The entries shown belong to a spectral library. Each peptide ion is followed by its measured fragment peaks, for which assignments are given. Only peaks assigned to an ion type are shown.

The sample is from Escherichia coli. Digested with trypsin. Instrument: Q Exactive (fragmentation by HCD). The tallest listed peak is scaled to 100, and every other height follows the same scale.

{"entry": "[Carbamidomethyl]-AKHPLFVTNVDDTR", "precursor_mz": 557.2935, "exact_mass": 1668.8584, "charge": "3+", "Mz": [120.081,129.066,158.092,173.129,175.119,183.149,201.123,211.144,216.097,235.119,257.160,259.140,276.166,302.681,348.201,358.212,391.193,394.220,495.270,506.220,576.365,604.355,605.286,702.305,719.331,723.430,751.424,803.352,820.378,919.442,1066.513], "rel": [30,3,6,3,16,12,3,9,10,9,8,5,100,4,4,8,17,8,3,24,3,8,18,7,23,3,9,6,30,8,5], "annotation": ["b2-H2O 2+","b1","y1-NH3","internal VT-CO","y1","internal PL-CO","internal VT","internal PL","internal TN","internal HP","b2","y2-NH3","y2","b5 2+","internal HPL","internal PLF","y3","b3","internal HPLF","y4","a5","b5","y5","y6-NH3","y6","a6","b6","y7-NH3","y7","y8","y9"]}
ID confidence: 85%

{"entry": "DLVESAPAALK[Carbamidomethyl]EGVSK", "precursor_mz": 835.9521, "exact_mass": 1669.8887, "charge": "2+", "Mz": [129.102,130.085,141.102,147.113,169.097,185.165,201.123,213.160,229.118,234.144,240.134,298.139,316.150,328.186,353.218,390.235,457.229,519.278,526.251,528.805,564.330,597.285,667.375,704.393,817.483,888.515,959.558,1038.599,1056.603,1127.642,1214.673,1343.717], "rel": [23,4,8,5,8,16,64,11,100,8,14,11,6,30,9,7,8,9,7,20,5,4,13,17,11,11,6,4,82,13,18,15], "annotation": ["y1-H2O","y1-NH3","internal AP-CO","y1","internal AP","internal LV-CO","a2","internal LV","b2","y2","internal APA","internal VES-H2O","internal VES","b3","internal PAAL","y4","b4","y5","b5-H2O","y10 2+","y11 2+","b6-H2O","internal PAALK[Carbamidomethyl]E","y6","y7","y8","y9","y10-H2O","y10","y11","y12","y13"]}
ID confidence: 90%

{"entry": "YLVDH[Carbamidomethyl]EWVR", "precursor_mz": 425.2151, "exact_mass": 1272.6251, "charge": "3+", "Mz": [110.071,112.087,136.076,158.092,175.119,249.159,274.187,282.119,310.114,324.130,392.197,409.182,439.155,440.706,449.711,460.267,490.240,499.245,538.225,555.788,589.308,783.389,898.414], "rel": [11,2,100,4,21,17,3,2,6,2,21,3,2,3,15,7,4,13,2,6,13,7,6], "annotation": ["immonium H","immonium R-NH3","immonium Y","y1-NH3","y1","a2","y2","internal DH[Carbamidomethyl]-CO","internal DH[Carbamidomethyl]","internal H[Carbamidomethyl]E","y5 2+","internal VDH[Carbamidomethyl]","internal DH[Carbamidomethyl]E","y6-H2O 2+","y6 2+","y3","y7-H2O 2+","y7 2+","internal VDH[Carbamidomethyl]E","y8 2+","y4","y5","y6"]}
ID confidence: 90%